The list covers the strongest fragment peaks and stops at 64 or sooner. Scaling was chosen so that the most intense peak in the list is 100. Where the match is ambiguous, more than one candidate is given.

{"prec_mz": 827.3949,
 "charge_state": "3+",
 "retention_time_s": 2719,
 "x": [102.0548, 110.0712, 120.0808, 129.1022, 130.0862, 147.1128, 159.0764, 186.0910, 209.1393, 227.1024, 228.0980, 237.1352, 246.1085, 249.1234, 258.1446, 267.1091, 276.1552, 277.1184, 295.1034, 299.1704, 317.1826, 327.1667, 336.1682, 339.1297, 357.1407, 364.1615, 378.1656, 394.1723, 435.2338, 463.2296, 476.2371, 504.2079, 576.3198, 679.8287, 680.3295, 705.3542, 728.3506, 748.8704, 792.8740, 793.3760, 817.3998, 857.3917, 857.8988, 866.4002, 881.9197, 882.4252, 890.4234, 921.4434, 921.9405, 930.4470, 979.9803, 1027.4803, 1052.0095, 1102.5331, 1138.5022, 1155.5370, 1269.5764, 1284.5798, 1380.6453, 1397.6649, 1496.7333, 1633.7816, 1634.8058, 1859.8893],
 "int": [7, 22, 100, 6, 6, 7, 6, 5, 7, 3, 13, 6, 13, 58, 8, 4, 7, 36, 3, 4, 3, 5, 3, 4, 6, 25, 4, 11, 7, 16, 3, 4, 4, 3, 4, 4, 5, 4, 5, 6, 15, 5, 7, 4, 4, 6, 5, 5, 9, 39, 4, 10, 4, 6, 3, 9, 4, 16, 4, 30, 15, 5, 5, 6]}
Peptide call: FETGSVPEHVIEQHREEAEEK
Confidence: confident, 99%
Modified residues: none
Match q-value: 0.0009
Measured neutral mass: 2479.163 Da
Termini: one end was not made by the enzyme
Peaks accounted for: 147.1128 -> y1 +K, 276.1552 -> y2 +E, 476.2371 -> y4 +AE, 890.4234 -> y7 +REE, 1027.4803 -> y8 +H, 1155.5370 -> y9 +Q, 1284.5798 -> y10 +E, 1397.6649 -> y11 +I, 1496.7333 -> y12 +V, 748.8704 -> y12++, 1633.7816 -> y13 +H, 817.3998 -> y13++, 881.9197 -> y14++ +E, 1859.8893 -> y15 +P, 930.4470 -> y15++, 979.9803 -> y16++ +V, 1052.0095 -> y18++ +GS, 1102.5331 -> y19++ +T, 277.1184 -> b2 +FE, 378.1656 -> b3 +T, 129.1022 -> y1-H2O, 130.0862 -> y1-NH3, 258.1446 -> y2-H2O, 1138.5022 -> y9-NH3, 1380.6453 -> y11-NH3, 921.4434 -> y15-H2O++, 921.9405 -> y15-NH3++, 504.2079 -> b5-H2O, 249.1234 -> a2, 159.0764 -> int TG, 209.1393 -> int HV-CO, 227.1024 -> int PE, 228.0980 -> int TGS-H2O, 237.1352 -> int HV, 246.1085 -> int TGS, 267.1091 -> int EH, 364.1615 -> int PEH, 463.2296 -> int VPEH, 705.3542 -> int PEHVIE, 102.0548 -> imm. E, 110.0712 -> imm. H, 120.0808 -> imm. F, 882.4252 -> y14++ iso1

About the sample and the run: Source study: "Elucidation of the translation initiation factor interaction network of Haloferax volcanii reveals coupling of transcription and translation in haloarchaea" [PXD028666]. The sample under study is from Haloferax volcanii. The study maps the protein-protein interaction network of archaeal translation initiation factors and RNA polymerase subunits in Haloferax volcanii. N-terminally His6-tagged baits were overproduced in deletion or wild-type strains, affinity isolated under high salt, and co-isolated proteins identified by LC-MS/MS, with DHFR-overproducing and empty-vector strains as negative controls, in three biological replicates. Experimental condition: material: cytoplasmic extract, nickel affinity eluate; extract: His6-tag co-affinity isolation, tryptic digest. The digesting enzyme was trypsin. These are HCD spectra acquired on LTQ Orbitrap Velos.